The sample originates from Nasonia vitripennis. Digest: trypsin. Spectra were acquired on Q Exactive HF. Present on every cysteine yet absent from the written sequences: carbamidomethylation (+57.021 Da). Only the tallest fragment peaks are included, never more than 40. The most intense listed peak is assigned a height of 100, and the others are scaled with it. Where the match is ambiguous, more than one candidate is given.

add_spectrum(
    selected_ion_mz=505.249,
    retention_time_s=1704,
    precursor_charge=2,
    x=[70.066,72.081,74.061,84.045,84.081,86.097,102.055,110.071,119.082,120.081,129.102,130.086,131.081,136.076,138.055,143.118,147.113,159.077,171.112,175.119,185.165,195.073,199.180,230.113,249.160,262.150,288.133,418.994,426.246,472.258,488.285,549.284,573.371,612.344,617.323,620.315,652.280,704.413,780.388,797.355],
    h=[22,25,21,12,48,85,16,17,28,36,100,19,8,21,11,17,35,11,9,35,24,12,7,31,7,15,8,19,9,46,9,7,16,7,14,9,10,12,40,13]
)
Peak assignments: y1 at 175.119; y4 at 488.285; y5 at 617.323; y6 at 780.388; b2 at 230.113; a1 at 74.061; immonium E-H2O at 84.045; immonium L/I at 86.097; immonium E at 102.055; immonium Y at 136.076
Proposed sequence: TQYEELAR
Certainty: strong, 90%
Runners-up: none
Elemental formula: C43H68N12O16
Monoisotopic mass: 1008.4876 Da
Bonds covered: 4 of 7
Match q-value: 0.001
Observed mass: 1008.483 Da
Order not fixed by the main ion series: T1-Q2, E5-A7